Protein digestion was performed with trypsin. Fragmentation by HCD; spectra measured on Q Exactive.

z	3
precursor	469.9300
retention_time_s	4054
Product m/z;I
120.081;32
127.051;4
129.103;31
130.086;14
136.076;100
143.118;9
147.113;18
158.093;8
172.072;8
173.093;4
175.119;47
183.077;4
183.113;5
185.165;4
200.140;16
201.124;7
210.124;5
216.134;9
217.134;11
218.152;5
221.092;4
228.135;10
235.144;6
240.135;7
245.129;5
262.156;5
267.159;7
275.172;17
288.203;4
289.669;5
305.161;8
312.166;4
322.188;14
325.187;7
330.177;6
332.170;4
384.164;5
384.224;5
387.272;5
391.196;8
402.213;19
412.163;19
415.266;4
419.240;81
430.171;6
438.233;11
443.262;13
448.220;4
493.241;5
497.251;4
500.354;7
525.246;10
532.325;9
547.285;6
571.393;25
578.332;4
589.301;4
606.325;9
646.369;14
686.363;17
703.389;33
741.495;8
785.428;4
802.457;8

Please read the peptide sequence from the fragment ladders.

The precursor at m/z 469.9300 with charge 3+ has a neutral mass of 1406.768 Da.

y series, reading in from the C-terminus, initial value water plus a proton (19.018):
y1 175.119: +156.101 = R
y2 322.188: +147.069 = F
y3 419.240: +97.052 = P
y4 532.325: +113.085 = L/I
y5 646.369: +114.044 = N
y6 703.389: +57.020 = G
y7 802.457: +99.068 = V
From the last y ion to the whole peptide (MH+): 605.32 = a stretch that the mass alone does not identify

With a proton (1.007) as the starting point, the b ladder from the N-terminus reads:
b2 216.134: +215.127 = a gap, perhaps K + S
b3 330.177: +114.043 = N
b4 443.262: +113.085 = L/I
b5 606.325: +163.063 = Y

Together the steps give [215.127 Da]NLYVGNLPFR, with each open stretch written as its mass. Leu and Ile weigh the same, so both are written L.

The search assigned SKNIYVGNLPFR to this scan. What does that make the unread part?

Gap 215.127 -> SK (215.127)
The whole peptide comes to 1406.767 Da, against 1406.768 measured.

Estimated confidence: high
Assigned peaks:
* 136.076 = imm Y
* 419.240 = y3+
* 175.119 = y1+
* 703.389 = y6+
* 120.081 = imm F
* 402.213 = y3-NH3+
* 686.363 = y6-NH3+
* 200.140 = internal NI-CO
* 322.188 = y2+
* 646.369 = y5+
* 443.262 = b4+
* 217.134 = internal PF-CO
* 228.135 = internal NI
* 216.134 = b2+
* 532.325 = y4+
* 606.325 = b5+
* 158.093 = y1-NH3+
* 305.161 = y2-NH3+
* 172.072 = internal GN
* 802.457 = y7+
* 391.196 = internal NIY
* 325.187 = internal NLP
* 330.177 = b3+
* 210.124 = y3++
* 245.129 = internal PF
* 384.224 = internal VGNL
* 578.332 = a5+
* 785.428 = y7-NH3+
* 415.266 = a4+
* 589.301 = b5-NH3+
* 312.166 = b3-H2O+